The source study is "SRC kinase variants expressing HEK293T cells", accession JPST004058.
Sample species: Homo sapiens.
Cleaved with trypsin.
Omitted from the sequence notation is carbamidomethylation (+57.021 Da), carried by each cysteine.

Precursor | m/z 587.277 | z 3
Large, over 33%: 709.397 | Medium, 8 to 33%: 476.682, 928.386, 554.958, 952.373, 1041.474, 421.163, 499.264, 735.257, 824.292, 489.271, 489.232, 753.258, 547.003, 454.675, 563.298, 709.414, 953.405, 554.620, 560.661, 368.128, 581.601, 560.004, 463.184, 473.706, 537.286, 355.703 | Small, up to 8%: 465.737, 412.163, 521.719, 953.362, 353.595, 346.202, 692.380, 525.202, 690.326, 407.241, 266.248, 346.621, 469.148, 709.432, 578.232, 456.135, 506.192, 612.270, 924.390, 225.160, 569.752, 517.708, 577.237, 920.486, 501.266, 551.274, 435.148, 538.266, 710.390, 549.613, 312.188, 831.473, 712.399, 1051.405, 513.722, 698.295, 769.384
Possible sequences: {"KHY[+79.9663]EDAQVPLTNHK": "fairly high, 90%"}
Molecular formula: C74H115N22O26P; Calculated mass: 1758.8090 Da; Matched intensity: 37%; Cleavages seen: 5 of 13; Source protein: Ubiquitin carboxyl-terminal hydrolase 3 (USP3, Q9Y6I4); Protein's organism: Homo sapiens; Residues whose order the peaks leave open: K1-D5, P9-L10, T11-K14
What each peak is:
m/z 346.202: y6-H2O^2
m/z 368.128: b5-H2O^2
m/z 476.682: b7^2
m/z 499.264: y4
m/z 517.708: b8-NH3^2
m/z 554.620: precursor-H3PO4^3
m/z 581.601: precursor-NH3^3
m/z 692.380: y6-NH3
m/z 709.397: y6
m/z 735.257: b5-H2O
m/z 753.258: b5
m/z 824.292: b6
m/z 952.373: b7
m/z 1051.405: b8